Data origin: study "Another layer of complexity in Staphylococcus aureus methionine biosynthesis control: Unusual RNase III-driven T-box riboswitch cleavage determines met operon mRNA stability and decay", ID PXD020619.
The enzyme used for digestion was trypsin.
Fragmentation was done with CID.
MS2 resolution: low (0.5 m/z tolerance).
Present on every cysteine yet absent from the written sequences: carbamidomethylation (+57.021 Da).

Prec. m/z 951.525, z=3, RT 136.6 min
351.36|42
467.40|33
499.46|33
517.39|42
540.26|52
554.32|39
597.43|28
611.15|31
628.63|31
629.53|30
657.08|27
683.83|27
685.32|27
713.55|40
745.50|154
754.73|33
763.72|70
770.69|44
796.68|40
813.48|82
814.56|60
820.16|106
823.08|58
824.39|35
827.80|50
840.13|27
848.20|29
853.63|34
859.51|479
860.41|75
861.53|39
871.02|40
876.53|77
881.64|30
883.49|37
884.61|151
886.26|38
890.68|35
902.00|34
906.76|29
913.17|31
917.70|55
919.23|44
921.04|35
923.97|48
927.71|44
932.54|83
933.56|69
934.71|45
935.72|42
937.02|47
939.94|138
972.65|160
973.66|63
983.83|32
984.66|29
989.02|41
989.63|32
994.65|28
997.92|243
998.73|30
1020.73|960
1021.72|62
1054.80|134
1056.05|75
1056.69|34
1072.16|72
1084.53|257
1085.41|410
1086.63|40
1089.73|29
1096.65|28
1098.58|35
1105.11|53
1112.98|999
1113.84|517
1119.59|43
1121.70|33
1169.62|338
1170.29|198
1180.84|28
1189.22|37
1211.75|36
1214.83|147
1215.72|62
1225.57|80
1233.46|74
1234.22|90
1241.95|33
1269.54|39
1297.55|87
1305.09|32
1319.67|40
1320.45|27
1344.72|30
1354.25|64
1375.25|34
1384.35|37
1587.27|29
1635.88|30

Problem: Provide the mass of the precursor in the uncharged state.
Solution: First m/z − 1.00728, then × 3: 2851.553 Da.

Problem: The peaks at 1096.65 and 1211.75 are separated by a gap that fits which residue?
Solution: A residue mass of 115.03, that of aspartate (D), matches the observed gap of 115.10.

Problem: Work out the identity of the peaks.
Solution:
mz,ion
745.50,y7
859.51,y8 +N
972.65,y9 +I
1214.83,y11 +EL
499.46,b5
1096.65,b10
1211.75,b11 +D
820.16,b15^2
884.61,b16^2 +E
997.92,b18^2 +LI
1054.80,b19^2 +N
1189.22,b22^2 +PAT
1297.55,b24^2 +SE
860.41,y8 M+1
973.66,y9 M+1
1215.72,y11 M+1

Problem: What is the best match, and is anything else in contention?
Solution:
1) VQSLAQKLDLDISNIELINPATSELK (firm, 99%)

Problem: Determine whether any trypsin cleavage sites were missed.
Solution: The missed-cleavage count is 1, with no cut after K7.

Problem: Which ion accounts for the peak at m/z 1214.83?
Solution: Assignment for m/z 1214.83: y11, i.e. the last 11 residues (ELINPATSELK), charge 1+.

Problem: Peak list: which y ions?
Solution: y7, y8, y9 and y11.

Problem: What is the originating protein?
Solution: Phosphate acetyltransferase (pta, P65862), residues 53 to 78.